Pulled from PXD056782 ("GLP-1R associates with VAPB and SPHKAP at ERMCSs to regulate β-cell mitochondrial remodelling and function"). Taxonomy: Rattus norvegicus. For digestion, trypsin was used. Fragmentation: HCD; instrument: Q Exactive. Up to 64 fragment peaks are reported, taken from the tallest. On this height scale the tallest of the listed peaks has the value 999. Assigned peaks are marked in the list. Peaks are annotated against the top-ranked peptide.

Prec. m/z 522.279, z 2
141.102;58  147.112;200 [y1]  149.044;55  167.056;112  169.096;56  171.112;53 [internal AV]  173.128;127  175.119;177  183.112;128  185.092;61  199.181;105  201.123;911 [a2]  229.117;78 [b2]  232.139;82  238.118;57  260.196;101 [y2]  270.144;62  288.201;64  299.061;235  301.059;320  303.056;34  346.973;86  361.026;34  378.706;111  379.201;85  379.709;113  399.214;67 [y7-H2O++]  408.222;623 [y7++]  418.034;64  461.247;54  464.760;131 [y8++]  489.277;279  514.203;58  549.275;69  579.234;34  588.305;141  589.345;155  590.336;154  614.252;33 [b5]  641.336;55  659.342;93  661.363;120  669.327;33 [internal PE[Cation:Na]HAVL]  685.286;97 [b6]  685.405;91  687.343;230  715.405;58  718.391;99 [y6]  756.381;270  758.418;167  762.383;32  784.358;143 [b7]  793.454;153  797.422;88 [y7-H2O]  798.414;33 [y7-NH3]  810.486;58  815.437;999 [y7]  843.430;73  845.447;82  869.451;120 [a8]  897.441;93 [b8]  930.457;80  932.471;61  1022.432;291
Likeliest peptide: DLPEHAVLK, carrying a sodium ion in place of a proton (+21.982 Da) at an undetermined site - probable, 90%
Protein match: Heterogeneous nuclear ribonucleoprotein U (Hnrnpu, Q6IMY8)
Protein positions: 601-609
Species: Rattus norvegicus